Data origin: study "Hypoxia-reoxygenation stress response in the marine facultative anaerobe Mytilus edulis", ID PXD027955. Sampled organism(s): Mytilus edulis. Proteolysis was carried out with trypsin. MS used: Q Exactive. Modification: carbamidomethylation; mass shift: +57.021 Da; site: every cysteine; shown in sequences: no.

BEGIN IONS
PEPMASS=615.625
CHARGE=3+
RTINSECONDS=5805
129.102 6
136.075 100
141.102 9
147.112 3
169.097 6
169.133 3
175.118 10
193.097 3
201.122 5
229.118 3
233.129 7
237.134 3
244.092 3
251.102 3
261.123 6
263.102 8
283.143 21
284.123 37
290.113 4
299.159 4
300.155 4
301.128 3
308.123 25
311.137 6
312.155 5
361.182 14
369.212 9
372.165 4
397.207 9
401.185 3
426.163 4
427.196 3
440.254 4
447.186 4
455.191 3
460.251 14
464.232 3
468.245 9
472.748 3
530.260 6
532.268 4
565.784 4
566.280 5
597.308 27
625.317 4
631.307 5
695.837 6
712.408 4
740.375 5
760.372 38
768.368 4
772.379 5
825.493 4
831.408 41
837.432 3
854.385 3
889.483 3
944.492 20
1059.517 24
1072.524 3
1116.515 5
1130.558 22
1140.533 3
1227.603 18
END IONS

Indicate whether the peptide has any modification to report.
No, none to report.

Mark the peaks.
y1 +R: 175.118
y3 +GE: 361.182
y4 +V: 460.251
y5 +H: 597.308
y5²⁺: 299.159
y6 +Y: 760.372
y7 +A: 831.408
y8 +L: 944.492
y8²⁺: 472.748
y9 +D: 1059.517
y9²⁺: 530.260
y10 +A: 1130.558
y10²⁺: 565.784
y11 +P: 1227.603
y12²⁺ +Y: 695.837
b3 +SGY: 308.123
b4 +F: 455.191
y8-NH3²⁺: 464.232
b3-H2O: 290.113
a4: 427.196
internal PA-CO: 141.102
internal PA: 169.097
internal DL-CO: 201.122
internal DL: 229.118
internal YP-CO: 233.129
internal HV: 237.134
internal YP: 261.123
internal YF-CO: 283.143
internal PAD: 284.123
internal ADL: 300.155
internal YH: 301.128
internal YF: 311.137
internal AYH: 372.165
internal PADL: 397.207
internal YPAD: 447.186
internal PADLA: 468.245
internal PADLAY: 631.307
imm(Y): 136.075
y10²⁺ isotope: 566.280

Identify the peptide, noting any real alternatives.
SGYFYPADLAYHVGER
Probability: 0.99
Not ruled out: nothing close